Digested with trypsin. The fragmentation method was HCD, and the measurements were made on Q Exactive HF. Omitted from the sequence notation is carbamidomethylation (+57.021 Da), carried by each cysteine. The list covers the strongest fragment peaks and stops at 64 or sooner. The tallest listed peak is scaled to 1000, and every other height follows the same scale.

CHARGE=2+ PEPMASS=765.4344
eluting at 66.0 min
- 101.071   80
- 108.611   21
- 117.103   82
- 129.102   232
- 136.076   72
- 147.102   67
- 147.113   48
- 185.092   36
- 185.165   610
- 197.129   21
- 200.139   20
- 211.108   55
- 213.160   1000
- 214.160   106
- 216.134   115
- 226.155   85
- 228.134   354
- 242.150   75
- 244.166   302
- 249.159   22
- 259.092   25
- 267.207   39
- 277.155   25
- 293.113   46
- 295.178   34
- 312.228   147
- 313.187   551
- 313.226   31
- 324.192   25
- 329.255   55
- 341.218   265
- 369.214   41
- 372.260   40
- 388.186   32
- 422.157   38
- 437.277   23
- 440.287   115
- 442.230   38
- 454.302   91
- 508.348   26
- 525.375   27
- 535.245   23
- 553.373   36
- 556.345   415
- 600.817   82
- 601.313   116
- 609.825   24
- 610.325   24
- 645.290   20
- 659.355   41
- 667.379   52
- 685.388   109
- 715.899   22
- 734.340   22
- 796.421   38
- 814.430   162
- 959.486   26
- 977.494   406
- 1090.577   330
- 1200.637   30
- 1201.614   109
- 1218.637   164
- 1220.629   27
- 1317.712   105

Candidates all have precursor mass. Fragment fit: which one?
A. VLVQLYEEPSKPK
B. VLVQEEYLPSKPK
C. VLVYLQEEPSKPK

VLVQLYEEPSKPK, labeled A. Matches (b and y ions) = 17 for A, 13 for B and 13 for C.

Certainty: 99%
Labelled peaks: y1 147.113 | y2 244.166 | y3 372.260 | y5 556.345 | y6 685.388 | y7 814.430 | y8 977.494 | y9 1090.577 | y10 1218.637 | y10++ 609.825 | y11 1317.712 | y11++ 659.355 | y12++ 715.899 | b2 213.160 | b3 312.228 | b4 440.287 | b5 553.373 | y1-H2O 129.102 | y2-H2O 226.155 | y6-H2O 667.379 | y7-H2O 796.421 | y8-H2O 959.486 | y10-NH3 1201.614 | y10-H2O++ 600.817 | y10-NH3++ 601.313 | a2 185.165 | a5 525.375 | PS internal 185.092 | VQ-CO internal 200.139 | SK internal 216.134 | VQ internal 228.134 | QL internal 242.150 | LY-CO internal 249.159 | EE internal 259.092 | LY internal 277.155 | YE internal 293.113 | PSK-H2O internal 295.178 | PSK internal 313.187 | LVQ internal 341.218 | YEE internal 422.157 | EPSK internal 442.230 | LVQL internal 454.302 | immonium Q 101.071 | immonium Y 136.076 | y10++ 13C 610.325